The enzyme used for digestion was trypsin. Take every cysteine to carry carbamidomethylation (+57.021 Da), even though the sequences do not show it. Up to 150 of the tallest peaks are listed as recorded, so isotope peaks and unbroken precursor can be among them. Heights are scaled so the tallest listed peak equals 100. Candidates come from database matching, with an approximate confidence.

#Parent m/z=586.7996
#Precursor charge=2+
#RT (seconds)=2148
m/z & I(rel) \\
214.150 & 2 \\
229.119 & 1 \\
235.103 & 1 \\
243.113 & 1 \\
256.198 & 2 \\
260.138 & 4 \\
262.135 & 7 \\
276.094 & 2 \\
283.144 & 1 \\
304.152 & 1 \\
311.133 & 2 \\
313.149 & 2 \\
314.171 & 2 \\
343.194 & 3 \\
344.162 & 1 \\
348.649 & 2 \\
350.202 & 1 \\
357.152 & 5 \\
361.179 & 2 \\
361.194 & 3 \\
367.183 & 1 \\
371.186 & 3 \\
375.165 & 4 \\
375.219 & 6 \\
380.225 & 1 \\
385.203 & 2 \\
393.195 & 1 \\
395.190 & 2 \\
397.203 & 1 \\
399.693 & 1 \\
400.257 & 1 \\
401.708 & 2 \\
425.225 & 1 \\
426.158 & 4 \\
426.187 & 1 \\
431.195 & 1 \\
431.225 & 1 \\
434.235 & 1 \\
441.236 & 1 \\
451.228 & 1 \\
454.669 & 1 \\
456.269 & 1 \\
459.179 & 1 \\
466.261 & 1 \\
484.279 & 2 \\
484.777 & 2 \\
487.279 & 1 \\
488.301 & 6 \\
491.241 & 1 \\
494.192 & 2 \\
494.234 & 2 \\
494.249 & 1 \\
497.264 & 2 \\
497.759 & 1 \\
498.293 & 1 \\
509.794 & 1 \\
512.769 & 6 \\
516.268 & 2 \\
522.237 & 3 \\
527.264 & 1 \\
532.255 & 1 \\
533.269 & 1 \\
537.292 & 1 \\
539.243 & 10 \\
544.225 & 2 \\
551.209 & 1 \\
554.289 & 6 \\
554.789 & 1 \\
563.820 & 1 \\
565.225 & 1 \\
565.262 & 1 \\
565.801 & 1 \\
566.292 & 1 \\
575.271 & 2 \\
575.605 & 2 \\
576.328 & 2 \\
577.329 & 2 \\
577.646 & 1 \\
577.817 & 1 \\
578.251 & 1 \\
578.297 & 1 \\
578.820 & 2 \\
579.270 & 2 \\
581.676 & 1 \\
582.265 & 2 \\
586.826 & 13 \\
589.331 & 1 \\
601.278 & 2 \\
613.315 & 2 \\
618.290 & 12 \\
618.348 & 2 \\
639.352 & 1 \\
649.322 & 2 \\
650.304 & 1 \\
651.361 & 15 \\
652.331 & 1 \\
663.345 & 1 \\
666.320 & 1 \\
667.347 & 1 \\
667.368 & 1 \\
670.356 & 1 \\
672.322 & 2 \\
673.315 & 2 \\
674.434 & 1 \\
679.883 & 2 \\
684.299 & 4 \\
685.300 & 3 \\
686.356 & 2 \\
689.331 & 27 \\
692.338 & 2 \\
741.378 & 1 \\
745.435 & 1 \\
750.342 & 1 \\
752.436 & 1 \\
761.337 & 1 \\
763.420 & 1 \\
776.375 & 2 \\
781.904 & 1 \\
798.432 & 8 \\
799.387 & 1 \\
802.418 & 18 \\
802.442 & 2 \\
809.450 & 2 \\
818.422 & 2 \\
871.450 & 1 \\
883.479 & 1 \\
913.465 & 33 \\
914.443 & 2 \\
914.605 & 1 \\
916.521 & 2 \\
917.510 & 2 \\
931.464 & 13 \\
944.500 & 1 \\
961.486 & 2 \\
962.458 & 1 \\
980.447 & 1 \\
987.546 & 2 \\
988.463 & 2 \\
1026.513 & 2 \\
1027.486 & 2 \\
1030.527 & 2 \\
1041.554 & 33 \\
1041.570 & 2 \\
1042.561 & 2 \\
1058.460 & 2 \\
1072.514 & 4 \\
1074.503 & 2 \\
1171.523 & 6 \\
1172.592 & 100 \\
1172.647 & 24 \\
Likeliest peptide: MKDFYILDK - secure, 99%
PTMs: none; Elemental formula: C55H85N11O15S; Theoretical neutral mass: 1171.5947 Da; Matched intensity: 44%; Backbone bonds with an ion: 7 of 8; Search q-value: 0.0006; Precursor neutral mass: 1171.585 Da
Assignments: y2 (262.135) | y3 (375.219) | y4 (488.301) | y5 (651.361) | y6 (798.432) | y7 (913.465) | y8 (1041.554) | b2 (260.138) | b3 (375.165) | b4 (522.237) | b6^2 (399.693) | y8-NH3^2 (512.769) | b2-NH3 (243.113) | b3-H2O (357.152) | a4 (494.234) | parent (1172.592) | internal DFY (426.158) | internal DFYI (539.243) | y8 13C (1042.561)